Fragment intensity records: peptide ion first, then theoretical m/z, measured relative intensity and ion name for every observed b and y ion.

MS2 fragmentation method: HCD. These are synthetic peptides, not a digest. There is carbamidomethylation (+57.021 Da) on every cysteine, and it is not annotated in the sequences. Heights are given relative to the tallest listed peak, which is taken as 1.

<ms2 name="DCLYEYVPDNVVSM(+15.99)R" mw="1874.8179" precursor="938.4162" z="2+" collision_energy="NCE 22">
<x>276.065 389.149 409.186 508.255 552.212 681.255 721.366 744.345 800.887 844.318 933.446 943.387 1032.514 1195.578 1324.620 1368.578 1467.646 1487.683 1600.768</x>
<rel_int>0.07 0.13 0.06 0.03 0.08 0.10 0.02 0.01 0.01 0.20 1.00 0.31 0.20 0.18 0.14 0.02 0.01 0.08 0.01</rel_int>
<ann>"b2" "b3" "y3" "y4" "b4" "b5" "y6" "y12(2+)" "y13(2+)" "b6" "y8" "b7" "y9" "y10" "y11" "b11" "b12" "y12" "y13"</ann>
</ms2>

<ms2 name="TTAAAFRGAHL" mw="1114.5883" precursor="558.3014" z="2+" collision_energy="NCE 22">
<x>132.102 203.103 269.161 274.140 345.177 397.219 416.214 421.735 457.254 492.754 507.778 553.320 700.389 719.383 771.426 842.463 847.442 913.500</x>
<rel_int>0.06 0.15 0.17 0.06 0.10 0.04 0.06 0.07 0.34 1.00 0.12 0.05 0.17 0.04 0.19 0.19 0.19 0.28</rel_int>
<ann>"y1" "b2" "y2" "b3" "b4" "y4" "b5" "y8(2+)" "y9(2+)" "b10(2+)" "y10(2+)" "y5" "y6" "b7" "y7" "y8" "b9" "y9"</ann>
</ms2>

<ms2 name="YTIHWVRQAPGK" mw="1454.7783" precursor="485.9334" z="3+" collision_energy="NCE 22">
<x>265.118 471.269 539.799 596.341 646.865 655.344</x>
<rel_int>0.22 0.33 0.56 1.00 0.44 0.22</rel_int>
<ann>"b2" "y8(2+)" "y9(2+)" "y10(2+)" "y11(2+)" "b11(2+)"</ann>
</ms2>

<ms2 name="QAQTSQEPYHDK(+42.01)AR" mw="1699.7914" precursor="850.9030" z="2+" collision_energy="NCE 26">
<x>175.119 328.162 416.262 429.209 531.289 668.347 687.326 751.355 786.874 928.464 1057.506 1185.565 1272.597 1373.644 1501.703</x>
<rel_int>0.05 0.08 0.27 0.07 0.09 0.17 0.18 0.19 0.17 1.00 0.34 0.07 0.25 0.19 0.07</rel_int>
<ann>"y1" "b3" "y3" "b4" "y4" "y5" "y11(2+)" "y12(2+)" "y13(2+)" "y7" "y8" "y9" "y10" "y11" "y12"</ann>
</ms2>

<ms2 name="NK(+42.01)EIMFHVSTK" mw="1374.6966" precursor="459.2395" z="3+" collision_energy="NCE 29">
<x>147.113 248.160 285.156 286.164 335.193 359.698 414.198 425.218 434.261 471.729 481.760 521.263 527.282 546.281 564.779 571.320 631.334 658.323 718.388 849.429 962.513 1091.555</x>
<rel_int>0.42 0.23 0.86 0.35 0.78 0.36 0.29 0.78 0.73 0.09 1.00 0.02 0.19 0.33 0.05 0.90 0.24 0.13 1.00 0.86 0.16 0.04</rel_int>
<ann>"y1" "y2" "b2" "y5(2+)" "y3" "y6(2+)" "b3" "y7(2+)" "y4" "b7(2+)" "y8(2+)" "b8(2+)" "b4" "y9(2+)" "b9(2+)" "y5" "y10(2+)" "b5" "y6" "y7" "y8" "y9"</ann>
</ms2>

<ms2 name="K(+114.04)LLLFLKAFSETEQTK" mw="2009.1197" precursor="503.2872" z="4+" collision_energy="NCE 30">
<x>147.113 235.160 248.160 303.658 356.229 376.219 469.313 505.262 521.345 582.397 584.796 594.879 606.309 638.395 641.338 702.916 714.872 729.466 735.352 771.414 822.384 827.956 842.550 969.452 1040.490 1168.584</x>
<rel_int>0.17 0.03 0.21 0.17 0.52 0.18 1.00 0.41 0.08 0.28 0.34 0.06 0.75 0.05 0.26 0.06 0.57 0.12 0.11 0.33 0.13 0.05 0.09 0.15 0.24 0.07</rel_int>
<ann>"y1" "b3(2+)" "y2" "y5(2+)" "b2" "y3" "b3" "y4" "b8(2+)" "b4" "y10(2+)" "b9(2+)" "y5" "b10(2+)" "y11(2+)" "b11(2+)" "y12(2+)" "b5" "y6" "y13(2+)" "y7" "y14(2+)" "b6" "y8" "y9" "y10"</ann>
</ms2>

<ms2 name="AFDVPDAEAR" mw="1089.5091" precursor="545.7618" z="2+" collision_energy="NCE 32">
<x>175.119 219.113 246.156 329.661 334.140 433.208 446.236 561.263 658.315 757.384 872.411</x>
<rel_int>0.03 0.19 0.09 0.07 0.62 0.02 0.18 0.04 1.00 0.11 0.27</rel_int>
<ann>"y1" "b2" "y2" "y6(2+)" "b3" "b4" "y4" "y5" "y6" "y7" "y8"</ann>
</ms2>

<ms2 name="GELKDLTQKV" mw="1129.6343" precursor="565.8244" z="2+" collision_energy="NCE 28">
<x>118.086 187.071 246.181 300.155 374.240 416.250 428.250 472.792 475.287 507.285 537.314 543.277 588.372 656.361 703.398 757.409 831.493 885.468 944.578 1013.563</x>
<rel_int>0.04 0.50 0.79 0.15 0.09 0.22 0.06 1.00 0.19 0.17 0.08 0.25 0.23 0.41 0.61 0.41 0.49 0.80 0.21 0.09</rel_int>
<ann>"y1" "b2" "y2" "b3" "y3" "y7(2+)" "b4" "y8(2+)" "y4" "b9(2+)" "y9(2+)" "b5" "y5" "b6" "y6" "b7" "y7" "b8" "y8" "b9"</ann>
</ms2>

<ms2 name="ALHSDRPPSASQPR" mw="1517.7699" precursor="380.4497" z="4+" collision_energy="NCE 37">
<x>136.589 175.119 185.128 272.172 322.187 323.169 340.677 400.230 409.219 420.222 437.730 445.557 481.246 487.262 498.273 516.765 558.299 599.302 624.310 645.331 680.347 742.384 839.437</x>
<rel_int>0.10 0.57 0.04 1.00 0.16 0.01 0.05 0.06 0.02 0.02 0.03 0.03 0.08 0.13 0.03 0.02 0.02 0.06 0.02 0.02 0.03 0.01 0.04</rel_int>
<ann>"y2(2+)" "y1" "b2" "y2" "b3" "y6(2+)" "b6(2+)" "y3" "b4" "y8(2+)" "b8(2+)" "y12(3+)" "b9(2+)" "y4" "y9(2+)" "b10(2+)" "y5" "y11(2+)" "b12(2+)" "y6" "b6" "y7" "y8"</ann>
</ms2>

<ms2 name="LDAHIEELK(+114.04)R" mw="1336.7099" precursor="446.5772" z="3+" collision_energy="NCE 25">
<x>175.119 229.118 265.674 340.174 404.695 417.257 437.214 451.259 519.788 530.341 550.298 555.307 612.820 659.383 679.341 788.426 808.384 901.510</x>
<rel_int>0.03 0.07 0.02 0.02 0.02 0.09 0.09 0.01 0.14 0.06 0.02 0.28 1.00 0.06 0.02 0.09 0.04 0.06</rel_int>
<ann>"y1" "b2" "y3(2+)" "b6(2+)" "b7(2+)" "y2" "b4" "y6(2+)" "y7(2+)" "y3" "b5" "y8(2+)" "y9(2+)" "y4" "b6" "y5" "b7" "y6"</ann>
</ms2>

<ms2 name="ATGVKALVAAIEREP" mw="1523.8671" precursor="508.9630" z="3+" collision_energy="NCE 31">
<x>116.071 173.092 230.114 322.174 329.182 357.693 370.737 401.214 406.255 457.277 528.314 530.257 598.854 640.888 641.398 643.341 676.898 705.409 714.378 727.422 740.466 785.415 811.504 882.541 884.484 997.568 1068.605</x>
<rel_int>0.10 0.10 0.01 0.18 0.06 0.03 0.03 0.21 0.04 0.05 0.14 1.00 0.03 0.02 0.48 0.74 0.01 0.04 0.63 0.03 0.35 0.44 0.25 0.16 0.05 0.03 0.03</rel_int>
<ann>"y1" "b2" "b3" "y5(2+)" "b4" "y6(2+)" "b8(2+)" "y3" "b9(2+)" "b5" "b6" "y4" "y11(2+)" "b13(2+)" "b7" "y5" "y13(2+)" "b14(2+)" "y6" "y14(2+)" "b8" "y7" "b9" "b10" "y8" "y9" "y10"</ann>
</ms2>

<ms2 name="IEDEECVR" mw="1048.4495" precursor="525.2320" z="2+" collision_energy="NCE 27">
<x>175.119 243.134 274.187 358.161 434.218 468.690 487.203 563.261 692.303 807.330 936.373</x>
<rel_int>0.05 0.39 0.02 0.06 0.07 0.01 0.01 0.12 0.14 1.00 0.39</rel_int>
<ann>"y1" "b2" "y2" "b3" "y3" "y7(2+)" "b4" "y4" "y5" "y6" "y7"</ann>
</ms2>